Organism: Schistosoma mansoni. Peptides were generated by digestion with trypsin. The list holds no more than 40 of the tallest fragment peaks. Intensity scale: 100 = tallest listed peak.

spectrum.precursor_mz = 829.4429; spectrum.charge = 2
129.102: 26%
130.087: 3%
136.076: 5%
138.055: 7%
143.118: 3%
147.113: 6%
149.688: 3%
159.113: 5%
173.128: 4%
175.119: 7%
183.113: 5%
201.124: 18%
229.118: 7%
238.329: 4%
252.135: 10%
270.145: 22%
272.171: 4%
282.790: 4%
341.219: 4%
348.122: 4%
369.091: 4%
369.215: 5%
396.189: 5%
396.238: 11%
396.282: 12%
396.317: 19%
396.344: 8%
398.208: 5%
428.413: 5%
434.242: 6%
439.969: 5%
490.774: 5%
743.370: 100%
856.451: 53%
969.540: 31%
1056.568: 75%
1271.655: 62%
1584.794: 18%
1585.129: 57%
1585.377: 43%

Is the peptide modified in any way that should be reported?
No modifications to list.

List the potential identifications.
1. VTSVSQSILPEASSPR	99%

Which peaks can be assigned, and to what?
[(173.128, "a2"), (175.119, "y1"), (183.113, "b2-H2O"), (201.124, "b2"), (270.145, "b3-H2O"), (272.171, "y2"), (369.215, "b4-H2O"), (743.370, "y7"), (856.451, "y8"), (969.540, "y9"), (1056.568, "y10"), (1271.655, "y12")]

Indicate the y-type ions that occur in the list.
y1, y2, y7, y8, y9, y10 and y12.